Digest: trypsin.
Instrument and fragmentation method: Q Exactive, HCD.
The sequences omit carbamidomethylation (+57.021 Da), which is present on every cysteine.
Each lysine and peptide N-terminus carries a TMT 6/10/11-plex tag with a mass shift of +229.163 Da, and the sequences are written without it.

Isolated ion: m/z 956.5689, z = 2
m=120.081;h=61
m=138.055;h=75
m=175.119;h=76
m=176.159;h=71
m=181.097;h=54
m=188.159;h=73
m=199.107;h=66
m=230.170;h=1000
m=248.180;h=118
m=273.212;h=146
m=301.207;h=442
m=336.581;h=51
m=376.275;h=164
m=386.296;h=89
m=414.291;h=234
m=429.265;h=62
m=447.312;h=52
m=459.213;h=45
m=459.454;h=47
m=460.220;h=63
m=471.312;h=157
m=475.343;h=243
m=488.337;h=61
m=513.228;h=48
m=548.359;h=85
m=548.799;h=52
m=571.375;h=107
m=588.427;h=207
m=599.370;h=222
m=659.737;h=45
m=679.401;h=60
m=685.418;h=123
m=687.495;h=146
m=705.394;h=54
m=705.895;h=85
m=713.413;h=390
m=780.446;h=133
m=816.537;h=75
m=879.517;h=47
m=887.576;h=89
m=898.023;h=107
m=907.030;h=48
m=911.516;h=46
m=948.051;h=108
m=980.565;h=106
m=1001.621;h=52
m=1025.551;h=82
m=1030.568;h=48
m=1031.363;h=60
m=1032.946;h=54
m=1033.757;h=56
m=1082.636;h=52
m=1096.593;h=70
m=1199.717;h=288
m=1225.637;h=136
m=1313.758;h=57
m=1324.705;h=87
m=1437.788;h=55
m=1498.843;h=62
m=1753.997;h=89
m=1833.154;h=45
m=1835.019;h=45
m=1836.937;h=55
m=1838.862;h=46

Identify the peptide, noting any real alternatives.
ALGQNPTNAEVLKV
ID confidence: secure, 99%

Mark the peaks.
y2+ = 475.343, y3+ = 588.427, y4+ = 687.495, y5+ = 816.537, y6+ = 887.576, y7+ = 1001.621, y9+ = 1199.717, y10+ = 1313.758, y12+ = 1498.843, b1+ = 301.207, b2+ = 414.291, b3+ = 471.312, b4+ = 599.370, b5+ = 713.413, b7+ = 911.516, b8+ = 1025.551, b9+ = 1096.593, b10+ = 1225.637, b11+ = 1324.705, b12+ = 1437.788, b13++ = 898.023, a1+ = 273.212, a2+ = 386.296, a4+ = 571.375, a5+ = 685.418, precursor-NH3++ = 948.051, internal PT-H2O = 181.097, internal PT = 199.107, internal PTNAE = 513.228, intact tag = 230.170

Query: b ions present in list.
b1, b2, b3, b4, b5, b7, b8, b9, b10, b11, b12 and b13.

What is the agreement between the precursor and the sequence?
That is an error of +2.0 ppm, since the calculated m/z is 956.5670.

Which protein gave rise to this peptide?
Myosin light chain 6B (Myl6b, Q8CI43), residues 94 to 107; number of other genes with the same peptide: 1.